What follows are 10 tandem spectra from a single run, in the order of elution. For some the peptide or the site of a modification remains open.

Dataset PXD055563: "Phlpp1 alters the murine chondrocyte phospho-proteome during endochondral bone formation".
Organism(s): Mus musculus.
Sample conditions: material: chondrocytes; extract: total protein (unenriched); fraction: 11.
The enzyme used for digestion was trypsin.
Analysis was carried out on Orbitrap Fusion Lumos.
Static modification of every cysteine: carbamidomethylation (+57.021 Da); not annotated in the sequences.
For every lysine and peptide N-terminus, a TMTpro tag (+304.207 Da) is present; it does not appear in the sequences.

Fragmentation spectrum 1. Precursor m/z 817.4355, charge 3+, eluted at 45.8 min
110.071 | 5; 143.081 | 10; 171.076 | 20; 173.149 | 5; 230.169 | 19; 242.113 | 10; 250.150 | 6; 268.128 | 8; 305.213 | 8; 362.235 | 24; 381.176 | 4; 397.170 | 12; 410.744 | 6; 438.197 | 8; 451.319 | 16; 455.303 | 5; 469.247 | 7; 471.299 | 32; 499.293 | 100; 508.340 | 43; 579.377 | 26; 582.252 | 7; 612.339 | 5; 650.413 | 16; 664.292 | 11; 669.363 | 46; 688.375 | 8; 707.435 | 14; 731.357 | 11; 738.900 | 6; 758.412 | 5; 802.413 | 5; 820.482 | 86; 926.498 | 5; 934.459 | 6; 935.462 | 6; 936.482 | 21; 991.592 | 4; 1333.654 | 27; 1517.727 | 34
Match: GHP(+15.99)GPP(+15.99)GPP(+15.99)GEQGLP(+15.99)GAAGK (0.65) / something else (0.35)
Assignments: 451.32 is y1; 508.34 is y2; 579.38 is y3; 650.41 is y4; 707.44 is y5; 820.48 is y6; 410.74 is y6 2+; 362.24 is b1; 499.29 is b2; 250.15 is b2 2+; 612.34 is b3; 669.36 is b4; 936.48 is b7; 1517.73 is b13; 471.30 is a2; 143.08 is internal-AA; 171.08 is internal-P(+15.99)G; 242.11 is internal-P(+15.99)GA; 268.13 is internal-P(+15.99)GP; 381.18 is internal-P(+15.99)GPP(+15.99); 397.17 is internal-PP(+15.99)GE; 438.20 is internal-P(+15.99)GPP(+15.99)G; 582.25 is internal-PP(+15.99)GEQG; 110.07 is immonium H; 305.21 is whole tag

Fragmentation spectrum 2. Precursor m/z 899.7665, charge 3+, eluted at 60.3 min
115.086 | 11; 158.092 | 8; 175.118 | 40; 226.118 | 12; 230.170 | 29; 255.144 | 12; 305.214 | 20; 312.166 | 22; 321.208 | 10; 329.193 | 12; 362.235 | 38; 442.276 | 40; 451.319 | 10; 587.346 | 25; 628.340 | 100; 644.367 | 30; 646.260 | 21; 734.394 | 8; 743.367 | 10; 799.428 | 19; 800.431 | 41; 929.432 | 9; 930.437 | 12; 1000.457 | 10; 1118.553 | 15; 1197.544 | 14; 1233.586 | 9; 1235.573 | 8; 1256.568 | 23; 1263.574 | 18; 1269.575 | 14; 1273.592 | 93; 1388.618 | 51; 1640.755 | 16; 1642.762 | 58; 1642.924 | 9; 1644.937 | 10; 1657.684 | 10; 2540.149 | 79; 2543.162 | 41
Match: GPQGPP(+15.99)GLP(+15.99)GDDGMRGEDGEIGPR (0.35) / something else (0.65)
Assignments: 175.12 is y1; 329.19 is y3; 442.28 is y4; 628.34 is y6; 743.37 is y7; 929.43 is y9; 1273.59 is y12; 1388.62 is y13; 362.24 is b1; 587.35 is b3; 644.37 is b4; 158.09 is y1-NH3; 255.14 is y2-NH3; 312.17 is y3-NH3; 1256.57 is y12-NH3; 226.12 is internal-PQ; 305.21 is whole tag

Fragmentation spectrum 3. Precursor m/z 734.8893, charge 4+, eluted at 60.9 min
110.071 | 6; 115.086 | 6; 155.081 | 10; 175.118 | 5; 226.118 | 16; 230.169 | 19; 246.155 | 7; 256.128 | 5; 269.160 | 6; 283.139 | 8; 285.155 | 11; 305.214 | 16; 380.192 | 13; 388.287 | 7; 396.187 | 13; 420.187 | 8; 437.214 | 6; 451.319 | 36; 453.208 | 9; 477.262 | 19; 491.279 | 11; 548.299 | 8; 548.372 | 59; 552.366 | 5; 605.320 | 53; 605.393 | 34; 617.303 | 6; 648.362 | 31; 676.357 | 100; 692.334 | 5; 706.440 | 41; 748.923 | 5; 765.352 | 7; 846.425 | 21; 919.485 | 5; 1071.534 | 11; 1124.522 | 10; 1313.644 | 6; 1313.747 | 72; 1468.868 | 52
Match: GDAGAP(+15.99)GPQGPSGAPGPQGPTGVTGPK (0.40) / something else (0.60)
Assignments: 451.32 is y1; 548.37 is y2; 605.39 is y3; 706.44 is y4; 748.92 is y13 2+; 477.26 is b2; 548.30 is b3; 605.32 is b4; 676.36 is b5; 846.43 is b7; 1071.53 is b9; 648.36 is a5; 155.08 is internal-GP; 226.12 is internal-PQ; 256.13 is internal-GPT; 283.14 is internal-GPQ; 380.19 is internal-PQGP; 396.19 is internal-P(+15.99)GPQ; 437.21 is internal-PGPQG; 453.21 is internal-P(+15.99)GPQG; 305.21 is whole tag

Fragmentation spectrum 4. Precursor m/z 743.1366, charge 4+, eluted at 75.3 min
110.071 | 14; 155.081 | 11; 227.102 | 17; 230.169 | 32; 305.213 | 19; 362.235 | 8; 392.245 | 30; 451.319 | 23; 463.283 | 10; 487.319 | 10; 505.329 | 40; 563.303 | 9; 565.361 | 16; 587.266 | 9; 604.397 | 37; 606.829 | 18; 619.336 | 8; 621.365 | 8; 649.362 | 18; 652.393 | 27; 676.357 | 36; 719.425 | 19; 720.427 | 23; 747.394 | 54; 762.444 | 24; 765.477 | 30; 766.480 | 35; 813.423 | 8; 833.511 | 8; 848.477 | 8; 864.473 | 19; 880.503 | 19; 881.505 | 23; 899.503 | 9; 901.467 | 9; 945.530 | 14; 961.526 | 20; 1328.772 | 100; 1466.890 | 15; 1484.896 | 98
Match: GEQGAPGPSGFQGLP(+15.99)GPPGPP(+15.99)GEGGK (0.20) / GEQGAPGPSGFQGLP(+15.99)GPP(+15.99)GPPGEGGK (0.10) / something else (0.70)
Same sequence; the site is what is uncertain.
Assignments under the best match: 451.32 is y1; 565.36 is y3; 864.47 is y6; 961.53 is y7; 606.83 is y10 2+; 362.24 is b1; 619.34 is b3; 676.36 is b4; 747.39 is b5; 901.47 is b7; 463.28 is a2; 305.21 is whole tag

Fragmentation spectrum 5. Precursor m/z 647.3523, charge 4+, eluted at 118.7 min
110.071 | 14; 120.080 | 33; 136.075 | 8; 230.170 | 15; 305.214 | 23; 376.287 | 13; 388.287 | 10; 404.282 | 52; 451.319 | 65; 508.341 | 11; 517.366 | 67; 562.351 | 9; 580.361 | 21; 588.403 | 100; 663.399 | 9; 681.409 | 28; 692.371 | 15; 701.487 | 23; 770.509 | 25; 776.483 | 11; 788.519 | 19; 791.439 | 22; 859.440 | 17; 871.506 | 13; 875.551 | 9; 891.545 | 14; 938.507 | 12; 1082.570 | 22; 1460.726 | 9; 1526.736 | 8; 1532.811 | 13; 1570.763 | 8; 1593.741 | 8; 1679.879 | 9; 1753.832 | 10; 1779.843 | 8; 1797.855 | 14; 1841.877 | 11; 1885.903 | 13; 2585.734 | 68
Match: VLALSVETEYTFPLTEK with a calcium ion in place of two protons (+37.947 Da) (unlocalised) (0.90)
Assignments: 451.32 is y1; 580.36 is y2; 681.41 is y3; 891.55 is y5; 1532.81 is y10; 1885.90 is y13; 404.28 is b1; 517.37 is b2; 588.40 is b3; 701.49 is b4; 788.52 is b5; 562.35 is y2-H2O; 663.40 is y3-H2O; 776.48 is y4-H2O; 770.51 is b5-H2O; 376.29 is a1; 120.08 is immonium F; 136.08 is immonium Y; 305.21 is whole tag

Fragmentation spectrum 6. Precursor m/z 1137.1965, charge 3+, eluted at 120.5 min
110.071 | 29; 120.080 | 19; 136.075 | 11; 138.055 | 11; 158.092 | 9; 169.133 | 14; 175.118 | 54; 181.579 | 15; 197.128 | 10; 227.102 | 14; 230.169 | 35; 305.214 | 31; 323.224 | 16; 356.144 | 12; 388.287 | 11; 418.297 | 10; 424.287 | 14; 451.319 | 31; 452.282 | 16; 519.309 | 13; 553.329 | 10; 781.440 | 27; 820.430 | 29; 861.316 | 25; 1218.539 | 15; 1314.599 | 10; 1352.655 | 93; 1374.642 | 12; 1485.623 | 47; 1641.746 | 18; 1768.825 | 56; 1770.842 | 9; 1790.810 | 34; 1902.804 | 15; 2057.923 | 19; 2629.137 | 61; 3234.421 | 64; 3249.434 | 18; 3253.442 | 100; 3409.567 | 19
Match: FTLDCTHPVEDGIMDAANFEQFLQER with a sodium ion in place of a proton (+21.982 Da) (unlocalised) (0.40) / something else (0.60)
Assignments: 175.12 is y1; 820.43 is y6; 1352.66 is y11; 1768.83 is y15; 2629.14 is y22; 452.28 is b1; 553.33 is b2; 781.44 is b4; 1641.75 is b11; 2057.92 is b15; 158.09 is y1-NH3; 424.29 is a1; 3409.57 is parent; 169.13 is internal-PV-CO; 197.13 is internal-PV; 110.07 is immonium H; 120.08 is immonium F; 305.21 is whole tag

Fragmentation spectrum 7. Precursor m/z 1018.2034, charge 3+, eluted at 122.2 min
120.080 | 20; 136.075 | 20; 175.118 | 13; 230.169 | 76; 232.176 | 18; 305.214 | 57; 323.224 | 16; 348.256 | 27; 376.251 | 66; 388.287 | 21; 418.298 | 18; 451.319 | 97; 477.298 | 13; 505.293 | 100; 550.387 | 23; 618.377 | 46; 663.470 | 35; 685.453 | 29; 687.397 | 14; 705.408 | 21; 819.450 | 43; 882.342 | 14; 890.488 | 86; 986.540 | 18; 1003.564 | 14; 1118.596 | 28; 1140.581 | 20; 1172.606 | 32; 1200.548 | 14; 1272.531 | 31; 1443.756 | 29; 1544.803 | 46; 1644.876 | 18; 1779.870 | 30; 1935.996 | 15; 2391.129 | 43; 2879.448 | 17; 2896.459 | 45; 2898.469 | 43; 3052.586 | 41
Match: AEISNAIDQYVTGTIGEGEDLVK with a sodium ion in place of a proton (+21.982 Da) (unlocalised) (0.90)
Assignments: 451.32 is y1; 550.39 is y2; 663.47 is y3; 986.54 is y6; 1172.61 is y8; 1443.76 is y11; 1544.80 is y12; 376.25 is b1; 505.29 is b2; 618.38 is b3; 705.41 is b4; 819.45 is b5; 890.49 is b6; 1003.56 is b7; 1118.60 is b8; 687.40 is b4-H2O; 348.26 is a1; 477.30 is a2; 3052.59 is parent; 136.08 is immonium Y; 305.21 is whole tag

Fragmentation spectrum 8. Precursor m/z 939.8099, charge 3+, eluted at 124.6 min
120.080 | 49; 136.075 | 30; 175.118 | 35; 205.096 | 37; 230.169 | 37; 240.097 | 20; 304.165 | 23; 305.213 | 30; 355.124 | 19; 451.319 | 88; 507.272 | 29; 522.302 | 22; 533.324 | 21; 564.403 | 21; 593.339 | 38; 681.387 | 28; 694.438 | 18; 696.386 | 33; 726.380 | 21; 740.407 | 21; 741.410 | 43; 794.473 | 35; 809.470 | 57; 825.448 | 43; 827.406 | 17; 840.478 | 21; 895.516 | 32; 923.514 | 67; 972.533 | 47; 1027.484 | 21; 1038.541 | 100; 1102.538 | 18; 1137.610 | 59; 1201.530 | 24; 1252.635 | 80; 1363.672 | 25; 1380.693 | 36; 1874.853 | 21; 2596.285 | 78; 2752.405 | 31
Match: no reliable match

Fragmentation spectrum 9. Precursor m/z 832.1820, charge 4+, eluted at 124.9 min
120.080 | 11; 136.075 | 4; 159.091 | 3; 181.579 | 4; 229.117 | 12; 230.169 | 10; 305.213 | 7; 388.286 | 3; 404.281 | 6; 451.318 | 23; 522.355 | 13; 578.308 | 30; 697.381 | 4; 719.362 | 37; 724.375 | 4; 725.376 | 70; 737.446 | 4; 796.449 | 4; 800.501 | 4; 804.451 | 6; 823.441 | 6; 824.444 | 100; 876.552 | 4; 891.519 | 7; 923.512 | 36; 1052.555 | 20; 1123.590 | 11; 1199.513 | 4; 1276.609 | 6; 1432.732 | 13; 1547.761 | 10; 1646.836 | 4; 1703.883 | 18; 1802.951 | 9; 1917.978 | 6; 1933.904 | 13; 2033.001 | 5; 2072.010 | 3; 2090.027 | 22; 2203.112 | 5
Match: SADFVVEAIGDDVGTLGFSVEGPSQAK + a sodium ion in place of a proton (+21.982 Da) (site open) (0.90)
Assignments: 451.32 is y1; 522.36 is y2; 737.45 is y4; 891.52 is y6; 1432.73 is y11; 1703.88 is y14; 1802.95 is y15; 1917.98 is y16; 2033.00 is y17; 2090.03 is y18; 2203.11 is y19; 578.31 is b3; 725.38 is b4; 824.44 is b5; 923.51 is b6; 1052.56 is b7; 1123.59 is b8; 2072.01 is y18-H2O; 697.38 is a4; 796.45 is a5; 229.12 is internal-VE; 120.08 is immonium F; 305.21 is whole tag

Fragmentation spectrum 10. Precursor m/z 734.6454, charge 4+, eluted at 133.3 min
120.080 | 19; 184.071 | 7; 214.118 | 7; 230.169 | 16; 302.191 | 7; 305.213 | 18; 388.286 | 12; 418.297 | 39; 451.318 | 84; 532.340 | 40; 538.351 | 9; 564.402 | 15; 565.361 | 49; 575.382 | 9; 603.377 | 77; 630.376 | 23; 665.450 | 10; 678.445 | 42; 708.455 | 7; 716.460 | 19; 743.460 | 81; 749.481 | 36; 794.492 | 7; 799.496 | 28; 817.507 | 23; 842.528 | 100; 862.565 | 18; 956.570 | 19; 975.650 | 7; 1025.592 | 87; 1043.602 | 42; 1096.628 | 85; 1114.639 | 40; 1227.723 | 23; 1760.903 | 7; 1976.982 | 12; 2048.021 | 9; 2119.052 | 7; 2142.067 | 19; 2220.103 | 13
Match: INALTAASEAACLIVSVDETIK with a calcium ion in place of two protons (+37.947 Da) (unlocalised) (0.90)
Assignments: 451.32 is y1; 564.40 is y2; 665.45 is y3; 794.49 is y4; 1760.90 is y13; 1976.98 is y15; 2048.02 is y16; 2119.05 is y17; 2220.10 is y18; 418.30 is b1; 532.34 is b2; 603.38 is b3; 716.46 is b4; 817.51 is b5; 2142.07 is b18; 799.50 is b5-H2O; 575.38 is a3; 305.21 is whole tag